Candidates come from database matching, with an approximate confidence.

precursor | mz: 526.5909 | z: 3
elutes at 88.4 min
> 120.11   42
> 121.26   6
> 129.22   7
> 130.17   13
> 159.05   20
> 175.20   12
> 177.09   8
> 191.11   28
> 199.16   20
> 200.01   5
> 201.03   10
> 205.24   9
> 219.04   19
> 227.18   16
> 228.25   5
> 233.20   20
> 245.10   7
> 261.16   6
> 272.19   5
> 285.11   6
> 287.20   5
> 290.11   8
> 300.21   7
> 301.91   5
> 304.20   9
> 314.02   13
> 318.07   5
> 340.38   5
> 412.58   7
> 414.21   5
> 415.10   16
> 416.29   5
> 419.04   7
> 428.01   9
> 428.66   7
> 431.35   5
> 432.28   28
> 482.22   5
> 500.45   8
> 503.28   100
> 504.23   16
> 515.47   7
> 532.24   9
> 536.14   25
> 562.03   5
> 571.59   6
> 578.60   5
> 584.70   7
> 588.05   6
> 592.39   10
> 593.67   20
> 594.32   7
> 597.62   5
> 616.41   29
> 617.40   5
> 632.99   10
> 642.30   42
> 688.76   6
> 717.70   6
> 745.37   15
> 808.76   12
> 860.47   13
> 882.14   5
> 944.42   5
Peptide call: AFAELWDEIAQER, probability 99%
Calculated mass: 1576.7522 Da; Matched intensity: 45%; Backbone bonds with an ion: 9 of 12; Source protein: Protein meaA (KEC54_01200, A0AAX3WFR7); Location: 239-251; Organism: Methylorubrum extorquens
Matched peaks:
- 175.20: y1
- 304.20: y2
- 432.28: y3
- 503.28: y4
- 616.41: y5
- 860.47: y7
- 219.04: b2
- 290.11: b3
- 532.24: b5
- 287.20: y2-NH3
- 414.21: y3-H2O
- 272.19: b3-H2O
- 944.42: b8-H2O
- 191.11: a2
- 120.11: imm F
- 159.05: imm W
- 504.23: y4 M+1
- 617.40: y5 M+1

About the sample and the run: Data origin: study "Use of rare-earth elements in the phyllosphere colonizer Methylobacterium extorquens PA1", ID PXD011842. Organism: Methylorubrum extorquens PA1. Experimental condition: strain: PA1; material: bacterial cells. The sample was digested using trypsin. Setup: Orbitrap Fusion, HCD. Fragments were measured at unit resolution, so match them within 0.5 m/z.